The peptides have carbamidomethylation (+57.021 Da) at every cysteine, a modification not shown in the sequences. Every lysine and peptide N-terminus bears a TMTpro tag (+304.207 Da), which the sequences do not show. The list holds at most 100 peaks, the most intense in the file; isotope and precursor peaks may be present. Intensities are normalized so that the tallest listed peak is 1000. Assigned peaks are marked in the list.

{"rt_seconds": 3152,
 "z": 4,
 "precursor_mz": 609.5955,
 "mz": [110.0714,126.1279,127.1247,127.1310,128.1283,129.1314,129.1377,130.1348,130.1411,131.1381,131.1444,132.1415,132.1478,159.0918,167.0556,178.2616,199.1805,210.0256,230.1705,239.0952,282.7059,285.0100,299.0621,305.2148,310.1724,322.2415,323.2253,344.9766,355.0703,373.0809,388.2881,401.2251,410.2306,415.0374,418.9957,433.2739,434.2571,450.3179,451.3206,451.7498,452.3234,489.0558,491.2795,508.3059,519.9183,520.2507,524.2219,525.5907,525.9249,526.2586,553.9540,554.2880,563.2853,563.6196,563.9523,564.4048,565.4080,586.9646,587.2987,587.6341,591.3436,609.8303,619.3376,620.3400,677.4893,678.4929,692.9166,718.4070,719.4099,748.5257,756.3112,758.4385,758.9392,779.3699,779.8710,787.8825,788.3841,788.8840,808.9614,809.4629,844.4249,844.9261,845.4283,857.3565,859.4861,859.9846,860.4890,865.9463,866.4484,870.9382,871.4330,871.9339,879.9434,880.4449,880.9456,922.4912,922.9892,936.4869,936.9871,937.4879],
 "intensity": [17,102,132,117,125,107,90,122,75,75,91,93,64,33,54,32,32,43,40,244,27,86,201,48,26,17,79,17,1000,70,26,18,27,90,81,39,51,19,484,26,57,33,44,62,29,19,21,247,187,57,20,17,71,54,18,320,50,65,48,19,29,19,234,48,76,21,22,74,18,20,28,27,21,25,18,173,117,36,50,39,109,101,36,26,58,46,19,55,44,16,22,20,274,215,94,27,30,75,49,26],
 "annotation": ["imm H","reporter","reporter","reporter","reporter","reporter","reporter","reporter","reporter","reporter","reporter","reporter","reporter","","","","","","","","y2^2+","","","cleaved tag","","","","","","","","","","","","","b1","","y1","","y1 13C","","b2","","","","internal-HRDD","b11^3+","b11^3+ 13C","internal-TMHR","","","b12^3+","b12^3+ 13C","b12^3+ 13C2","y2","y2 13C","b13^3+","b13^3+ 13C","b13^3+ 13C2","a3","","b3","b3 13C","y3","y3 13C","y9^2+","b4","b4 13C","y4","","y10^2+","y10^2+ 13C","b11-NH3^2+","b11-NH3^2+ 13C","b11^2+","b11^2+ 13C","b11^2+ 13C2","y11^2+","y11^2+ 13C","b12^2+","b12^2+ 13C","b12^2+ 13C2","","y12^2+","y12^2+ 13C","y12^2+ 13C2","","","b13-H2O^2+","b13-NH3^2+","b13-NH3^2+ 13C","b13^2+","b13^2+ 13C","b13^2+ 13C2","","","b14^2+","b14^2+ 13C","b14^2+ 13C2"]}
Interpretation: EGQVTTMHRDDLALLK
Assignment confidence: very high
Modifications: only the fixed ones | Calculated mass: 2434.3499 Da | Precursor error: +1.2 ppm | Cleavages seen: 12 of 15 | Species: Mus musculus | Order taken from the database: H8-D11

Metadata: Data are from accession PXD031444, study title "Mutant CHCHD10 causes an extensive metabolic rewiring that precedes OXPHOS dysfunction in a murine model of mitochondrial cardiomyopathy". The sample originates from Mus musculus. Sample conditions: material: heart. The protease here was trypsin. Acquisition: HCD on Orbitrap Fusion Lumos.